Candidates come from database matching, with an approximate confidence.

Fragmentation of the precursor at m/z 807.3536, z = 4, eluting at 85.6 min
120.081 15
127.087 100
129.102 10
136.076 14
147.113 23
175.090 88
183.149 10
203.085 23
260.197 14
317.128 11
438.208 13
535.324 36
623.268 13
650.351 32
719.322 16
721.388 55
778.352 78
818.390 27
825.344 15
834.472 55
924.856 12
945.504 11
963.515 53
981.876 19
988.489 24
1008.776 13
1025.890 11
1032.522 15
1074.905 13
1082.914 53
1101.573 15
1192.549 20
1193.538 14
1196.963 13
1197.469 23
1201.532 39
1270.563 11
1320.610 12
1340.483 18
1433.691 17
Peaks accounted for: imm F 120.081, y1-H2O 129.102, y1 147.113, a2 175.090, b2 203.085, y2 260.197, b3 317.128, y5 535.324, y6 650.351, y7 721.388, b7 825.344, y8 834.472, y9-H2O 945.504, y9 963.515, y25 3+ 1008.776, b16 2+ 1025.890, b17 2+ 1082.914, b19 2+ 1196.963, b19 2+ M+1 1197.469, y20 2+ 1201.532
Best candidate: AMNANWHPSC[Carbamidomethyl]FRC[Carbamidomethyl]EEC[Carbamidomethyl]NVELADAGFIK, very likely, 90%
PTMs: carbamidomethylation on C10, carbamidomethylation on C13 and carbamidomethylation on C16
Calculated mass: 3225.3889 Da
Matched intensity: 56%
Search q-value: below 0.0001
Protein: LIM domain-containing protein (LOC113496330, A0A7E5VSH9)
Position in protein: 89-115
Species: Trichoplusia ni
Precursor neutral mass: 3225.385 Da

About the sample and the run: The origin of the sample is Trichoplusia ni. Sample conditions: strain: High Five cells; material: purified recombinant human UBR4/KCMF1/CALM1 complex with copurified insect proteins; extract: HisTrap affinity and size-exclusion purification. The proteins were cleaved with trypsin. MS/MS on Orbitrap Exploris 480, fragmentation by HCD.